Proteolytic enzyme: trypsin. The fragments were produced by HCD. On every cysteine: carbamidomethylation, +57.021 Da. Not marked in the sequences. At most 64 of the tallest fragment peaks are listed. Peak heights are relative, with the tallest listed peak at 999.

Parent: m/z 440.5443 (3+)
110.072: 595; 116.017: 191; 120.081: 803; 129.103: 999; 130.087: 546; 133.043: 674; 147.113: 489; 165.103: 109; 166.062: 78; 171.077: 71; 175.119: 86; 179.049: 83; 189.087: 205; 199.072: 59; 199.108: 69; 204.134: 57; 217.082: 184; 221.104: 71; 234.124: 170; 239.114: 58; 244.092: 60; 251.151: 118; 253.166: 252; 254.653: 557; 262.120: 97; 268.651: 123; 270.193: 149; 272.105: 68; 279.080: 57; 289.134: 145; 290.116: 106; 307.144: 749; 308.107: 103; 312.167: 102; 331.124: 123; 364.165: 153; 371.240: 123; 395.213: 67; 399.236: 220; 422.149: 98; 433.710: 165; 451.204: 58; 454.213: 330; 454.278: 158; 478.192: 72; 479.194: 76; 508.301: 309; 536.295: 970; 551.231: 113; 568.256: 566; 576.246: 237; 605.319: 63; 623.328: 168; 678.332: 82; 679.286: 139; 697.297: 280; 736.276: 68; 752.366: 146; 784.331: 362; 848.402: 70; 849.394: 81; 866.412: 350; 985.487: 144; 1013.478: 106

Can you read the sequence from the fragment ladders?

Precursor record: m/z 440.5443 | charge 3+ | neutral mass 1318.611 Da.

Reading the y ions from the C-terminus, with water plus a proton (19.018) as the start:
y1 147.113: +128.095 = K
y2 307.144: +160.031 = C(+57.02)
y3 454.213: +147.069 = F
y4 568.256: +114.043 = N
y5 697.297: +129.041 = E
y6 784.331: +87.034 = S
Last y -> MH+ (whole peptide): 535.29 = an open gap

b ladder, starting at 1.007 for a proton, read from the N-terminus:
b2 270.193: +269.186 = a gap consistent with L/I + R
b3 399.236: +129.043 = E
b4 536.295: +137.059 = H
b5 623.328: +87.033 = S
b6 752.366: +129.038 = E
b7 866.412: +114.046 = N
b8 1013.478: +147.066 = F
The whole peptide (MH+ - H2O) lies 288.13 above the last b ion, matching a gap consistent with C(+57.02) + K

Combined: (269.186 Da)EHSENFCK. These steps give only the mass of each gap.

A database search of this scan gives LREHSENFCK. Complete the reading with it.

The gap of 269.186 is LR, calculated 269.185.
The whole peptide comes to 1318.609 Da, against 1318.611 measured.

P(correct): 99%
Ion assignments: 129.103 [y1-H2O], 536.295 [b4], 120.081 [immonium F], 307.144 [y2], 133.043 [immonium C(cam)], 110.072 [immonium H], 568.256 [y4], 130.087 [y1-NH3], 147.113 [y1], 784.331 [y6], 866.412 [b7], 454.213 [y3], 508.301 [a4], 697.297 [y5], 253.166 [b2-NH3], 399.236 [b3], 189.087 [internal SE-CO], 217.082 [internal SE], 234.124 [internal NF-CO], 623.328 [b5], 433.710 [b7 2+], 270.193 [b2], 752.366 [b6], 289.134 [y2-H2O], 985.487 [a8], 679.286 [y5-H2O], 371.240 [a3], 268.651 [b4 2+], 331.124 [internal SEN], 551.231 [y4-NH3], 1013.478 [b8], 290.116 [y2-NH3], 308.107 [internal FC], 312.167 [b5 2+], 422.149 [internal NFC], 262.120 [internal NF], 849.394 [b7-NH3], 478.192 [internal SENF], 848.402 [b7-H2O], 605.319 [b5-H2O], 244.092 [internal EN], 199.072 [internal SE-H2O]